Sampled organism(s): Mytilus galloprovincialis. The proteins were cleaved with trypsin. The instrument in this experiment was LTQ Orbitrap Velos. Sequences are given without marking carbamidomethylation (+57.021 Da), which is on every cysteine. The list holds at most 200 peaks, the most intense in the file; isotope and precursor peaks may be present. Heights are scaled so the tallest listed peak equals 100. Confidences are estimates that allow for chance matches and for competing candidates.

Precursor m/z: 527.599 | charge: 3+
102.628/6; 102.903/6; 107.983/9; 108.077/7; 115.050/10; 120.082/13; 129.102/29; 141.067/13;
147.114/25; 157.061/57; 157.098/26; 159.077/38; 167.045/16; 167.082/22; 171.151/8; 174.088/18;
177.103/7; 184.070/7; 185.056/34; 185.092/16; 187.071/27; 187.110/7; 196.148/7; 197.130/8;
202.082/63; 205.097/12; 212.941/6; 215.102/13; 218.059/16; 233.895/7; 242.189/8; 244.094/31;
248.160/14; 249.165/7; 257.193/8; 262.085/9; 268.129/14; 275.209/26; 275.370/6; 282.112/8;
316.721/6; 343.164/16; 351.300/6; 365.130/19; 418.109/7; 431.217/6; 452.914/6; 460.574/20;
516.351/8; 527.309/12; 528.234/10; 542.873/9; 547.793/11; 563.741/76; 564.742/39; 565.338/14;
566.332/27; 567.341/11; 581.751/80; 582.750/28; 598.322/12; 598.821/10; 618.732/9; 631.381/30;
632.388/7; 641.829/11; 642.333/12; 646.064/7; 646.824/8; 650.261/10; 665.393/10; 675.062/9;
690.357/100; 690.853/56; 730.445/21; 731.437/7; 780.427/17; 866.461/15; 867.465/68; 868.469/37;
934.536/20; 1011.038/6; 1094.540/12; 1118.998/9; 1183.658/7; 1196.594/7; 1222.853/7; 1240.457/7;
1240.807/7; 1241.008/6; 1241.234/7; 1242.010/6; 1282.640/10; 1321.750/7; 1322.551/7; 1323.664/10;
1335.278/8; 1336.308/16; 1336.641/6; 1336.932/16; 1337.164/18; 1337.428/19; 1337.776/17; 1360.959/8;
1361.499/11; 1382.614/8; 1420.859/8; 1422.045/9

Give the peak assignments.
147.114: y1, 275.209: y2, 516.351: y4, 631.381: y5, 730.445: y6, 934.536: y8, 547.793: y9++, 598.322: y10++, 1282.640: y11, 641.829: y11++, 690.357: y12++, 460.574: y12+++, 202.082: b2, 129.102: y1-H2O, 184.070: b2-H2O, 185.056: b2-NH3, 282.112: b3-NH3, 174.088: a2, 343.164: int VDQ, 365.130: int CGF, 650.261: int PSTCGF, 120.082: immonium F, 598.821: y10++ 13C, 632.388: y5 13C, 642.333: y11++ 13C, 690.853: y12++ 13C

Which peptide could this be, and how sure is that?
SNPSTCGFVDQLKK (prob. 99%)